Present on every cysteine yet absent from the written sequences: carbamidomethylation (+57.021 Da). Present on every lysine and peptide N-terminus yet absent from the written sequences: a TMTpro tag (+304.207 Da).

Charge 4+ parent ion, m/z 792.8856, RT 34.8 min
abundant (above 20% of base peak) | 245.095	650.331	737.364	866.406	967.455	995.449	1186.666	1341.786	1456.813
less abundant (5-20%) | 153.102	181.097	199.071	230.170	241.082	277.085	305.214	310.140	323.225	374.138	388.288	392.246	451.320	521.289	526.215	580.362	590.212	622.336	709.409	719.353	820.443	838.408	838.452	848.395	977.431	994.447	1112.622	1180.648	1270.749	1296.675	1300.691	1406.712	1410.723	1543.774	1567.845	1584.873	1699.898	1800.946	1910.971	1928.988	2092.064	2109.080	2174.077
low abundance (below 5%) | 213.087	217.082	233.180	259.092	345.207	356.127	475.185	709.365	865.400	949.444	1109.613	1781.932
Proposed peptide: SEESEEPM(ox)ETDQN(deam)AKEEEK
Certainty: 80%
Close rivals: SEESEEP(ox)METDQN(deam)AKEEEK (20%)
Organism: Rattus norvegicus | Neutral mass: 3167.513 Da
Peaks accounted for (best match):
ion	m/z
b6+	995.449
b5+	866.406
y6+	1341.786
b3+	650.331
b4+	737.364
y7+	1456.813
int PM(ox)	245.095
a6+	967.455
y5+	1270.749
b2+	521.289
y1+	451.320
y8+	1584.873
y9+	1699.898
b4-H2O+	719.353
int EPM(ox)	374.138
y2+	580.362
y10+	1800.946
a5+	838.408
b5-H2O+	848.395
intact tag	305.214
y3+	709.409
y4+	838.452
b1+	392.246
y8-NH3+	1567.845
b6-H2O+	977.431
int EE-H2O	241.082
int ES-H2O	199.071
int PM(ox)ETD	590.212
a3+	622.336
y13+	2174.077
int M(ox)E	277.085
y4-H2O+	820.443
int PM(ox)ET	475.185
int ES	217.082
int EPM(ox)-H2O	356.127
int EE	259.092
a4+	709.365

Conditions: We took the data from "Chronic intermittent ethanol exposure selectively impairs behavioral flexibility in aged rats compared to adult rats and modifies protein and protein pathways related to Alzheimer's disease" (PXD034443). The sample analysed here came from Rattus norvegicus. Experimental condition: material: hippocampus; time: young adult (8 weeks old at start); tmt mix: ethanol gavage and water gavage rats; fraction: 24. Peptides were produced with trypsin as the protease. The instrument used was Q Exactive HF.